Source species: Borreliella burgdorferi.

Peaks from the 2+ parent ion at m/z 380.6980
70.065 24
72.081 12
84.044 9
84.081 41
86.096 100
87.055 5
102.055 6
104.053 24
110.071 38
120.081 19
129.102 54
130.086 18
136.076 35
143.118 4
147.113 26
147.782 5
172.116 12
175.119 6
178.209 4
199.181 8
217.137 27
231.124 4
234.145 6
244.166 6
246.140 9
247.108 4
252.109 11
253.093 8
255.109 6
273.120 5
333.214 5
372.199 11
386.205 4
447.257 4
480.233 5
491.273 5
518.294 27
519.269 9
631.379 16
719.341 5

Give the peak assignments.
{"147.11": "y(1)", "234.15": "y(2)", "333.21": "y(3)", "447.26": "y(4)", "518.29": "y(5)", "129.10": "y(1)-H2O", "130.09": "y(1)-NH3", "72.08": "imm V", "84.04": "imm E-H2O", "84.08": "imm K-NH3", "87.06": "imm N", "102.06": "imm E"}

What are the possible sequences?
1. (ac)-EAANVSK (90%)

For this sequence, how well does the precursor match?
Taking 380.6954 as the calculated m/z, the error equals +6.8 ppm.

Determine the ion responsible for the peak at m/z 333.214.
Peak at m/z 333.214, assigned y(3): the last 3 residues (VSK), charge 1+.

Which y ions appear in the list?
y1, y2, y3, y4 and y5.